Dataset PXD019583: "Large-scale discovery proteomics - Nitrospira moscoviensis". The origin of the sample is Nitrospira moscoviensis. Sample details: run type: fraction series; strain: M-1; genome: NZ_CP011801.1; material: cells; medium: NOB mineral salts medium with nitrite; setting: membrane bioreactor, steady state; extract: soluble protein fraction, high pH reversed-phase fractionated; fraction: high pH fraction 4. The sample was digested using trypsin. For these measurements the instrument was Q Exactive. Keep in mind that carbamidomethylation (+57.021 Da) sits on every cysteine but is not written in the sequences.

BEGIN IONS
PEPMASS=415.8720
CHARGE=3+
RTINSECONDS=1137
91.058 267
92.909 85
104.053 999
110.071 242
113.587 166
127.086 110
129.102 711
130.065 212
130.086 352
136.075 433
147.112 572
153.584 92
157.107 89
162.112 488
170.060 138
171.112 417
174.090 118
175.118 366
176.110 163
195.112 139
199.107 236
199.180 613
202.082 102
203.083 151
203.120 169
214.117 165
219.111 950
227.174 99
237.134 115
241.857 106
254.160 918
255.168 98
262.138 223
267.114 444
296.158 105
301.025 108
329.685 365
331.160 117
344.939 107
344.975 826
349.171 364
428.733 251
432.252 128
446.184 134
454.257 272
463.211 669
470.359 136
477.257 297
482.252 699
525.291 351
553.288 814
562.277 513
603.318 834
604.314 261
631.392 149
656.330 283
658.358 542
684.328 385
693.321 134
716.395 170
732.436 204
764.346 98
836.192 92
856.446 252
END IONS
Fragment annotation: imm M at 104.053; y1-H2O+ at 129.102; y1-NH3+ at 130.086; y1+ at 147.112; b3++ at 176.110; b2-NH3+ at 237.134; b2+ at 254.160; y2+ at 262.138; y3-H2O+ at 331.160; y3+ at 349.171; y4-NH3+ at 446.184; a4+ at 454.257; y4+ at 463.211; b4+ at 482.252; a5+ at 525.291; b5+ at 553.288; y5+ at 562.277; a6+ at 656.330; b6+ at 684.328; y6+ at 693.321
Call: RPPMAMVNSDK - high
Elemental formula: C51H88N16O16S2; Precursor error: -5.1 ppm; Explained intensity: 43%; Bond coverage: 9 of 10; Organism: Nitrospira moscoviensis; Residues whose order the peaks leave open: R1-P2